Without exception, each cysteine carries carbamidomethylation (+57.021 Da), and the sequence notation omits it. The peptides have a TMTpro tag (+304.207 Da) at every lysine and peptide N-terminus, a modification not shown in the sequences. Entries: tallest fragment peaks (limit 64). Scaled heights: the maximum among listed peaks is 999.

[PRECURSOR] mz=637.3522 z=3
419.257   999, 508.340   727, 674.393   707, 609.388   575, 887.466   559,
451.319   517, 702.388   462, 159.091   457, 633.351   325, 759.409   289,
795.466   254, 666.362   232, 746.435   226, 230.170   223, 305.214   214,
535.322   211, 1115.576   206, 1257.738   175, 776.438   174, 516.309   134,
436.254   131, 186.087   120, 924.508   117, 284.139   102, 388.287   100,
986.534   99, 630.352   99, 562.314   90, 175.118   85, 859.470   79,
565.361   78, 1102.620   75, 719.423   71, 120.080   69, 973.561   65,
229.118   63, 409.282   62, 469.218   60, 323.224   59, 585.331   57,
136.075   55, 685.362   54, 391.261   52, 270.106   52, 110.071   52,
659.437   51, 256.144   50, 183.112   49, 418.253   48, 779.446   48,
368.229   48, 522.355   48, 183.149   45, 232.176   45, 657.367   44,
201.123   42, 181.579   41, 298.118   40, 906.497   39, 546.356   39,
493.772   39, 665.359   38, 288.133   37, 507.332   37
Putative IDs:
  NPWGQVEWTGK (prob. 0.99)
Mods: only the fixed ones; Calculated monoisotopic mass: 1909.0343 Da; Bonds covered: 10 of 10; Observed mass: 1909.035 Da; Residues the ladder does not order: none
Annotated peaks: [(419.257, "b_1"), (508.340, "y_2"), (674.393, "a_3"), (609.388, "y_3"), (887.466, "b_5"), (451.319, "y_1"), (702.388, "b_3"), (159.091, "immonium W"), (759.409, "b_4"), (795.466, "y_4"), (305.214, "whole tag"), (1115.576, "b_7"), (516.309, "b_2"), (186.087, "int. GQ"), (924.508, "y_5"), (284.139, "int. PW"), (986.534, "b_6"), (859.470, "a_5"), (229.118, "int. VE"), (469.218, "int. PWGQ"), (685.362, "b_3-NH3"), (391.261, "a_1"), (256.144, "int. PW-CO"), (201.123, "int. VE-CO"), (906.497, "y_5-H2O"), (288.133, "int. WT")]

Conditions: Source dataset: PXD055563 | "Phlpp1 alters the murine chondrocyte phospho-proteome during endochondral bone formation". Material from Mus musculus was analysed. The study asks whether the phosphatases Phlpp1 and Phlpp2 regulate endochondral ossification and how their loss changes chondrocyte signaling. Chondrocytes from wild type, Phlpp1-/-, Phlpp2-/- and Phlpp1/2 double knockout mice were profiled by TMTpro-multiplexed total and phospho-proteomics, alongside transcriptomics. The proteins were cleaved with trypsin. What were the spectra measured on? Orbitrap Fusion Lumos.